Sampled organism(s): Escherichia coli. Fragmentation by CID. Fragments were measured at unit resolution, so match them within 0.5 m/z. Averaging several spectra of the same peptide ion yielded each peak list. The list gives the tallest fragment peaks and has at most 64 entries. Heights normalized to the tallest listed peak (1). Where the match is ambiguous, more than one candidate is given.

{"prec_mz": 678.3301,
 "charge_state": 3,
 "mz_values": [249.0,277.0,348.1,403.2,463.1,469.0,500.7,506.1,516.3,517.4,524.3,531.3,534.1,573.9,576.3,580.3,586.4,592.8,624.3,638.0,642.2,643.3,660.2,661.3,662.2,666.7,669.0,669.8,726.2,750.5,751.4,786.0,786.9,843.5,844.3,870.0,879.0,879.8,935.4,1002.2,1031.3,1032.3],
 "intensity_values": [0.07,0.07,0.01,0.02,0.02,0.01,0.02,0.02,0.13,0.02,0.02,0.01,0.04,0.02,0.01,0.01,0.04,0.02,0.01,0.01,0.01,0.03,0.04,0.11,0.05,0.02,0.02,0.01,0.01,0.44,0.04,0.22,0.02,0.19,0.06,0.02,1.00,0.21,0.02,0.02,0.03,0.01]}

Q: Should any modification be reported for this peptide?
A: None to report.

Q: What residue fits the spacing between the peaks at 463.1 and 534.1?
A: A difference of 71.0 is observed; it matches alanine (A), residue mass 71.0.

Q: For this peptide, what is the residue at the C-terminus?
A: Arginine, i.e. R.

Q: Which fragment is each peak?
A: 403.2 -> y7²⁺, 1031.3 -> y9, 516.3 -> y9²⁺, 573.9 -> y10²⁺, 750.5 -> y13²⁺, 500.7 -> y13³⁺, 786.0 -> y14²⁺, 843.5 -> y15²⁺, 879.0 -> y16²⁺, 586.4 -> y16³⁺, 935.4 -> y17²⁺, 277.0 -> b2, 463.1 -> b4, 534.1 -> b5, 643.3 -> b12²⁺, 249.0 -> a2, 1032.3 -> y9 iso1

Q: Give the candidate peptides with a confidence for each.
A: YLADAPQQDPEGNKTMVR
Posterior probability: 0.99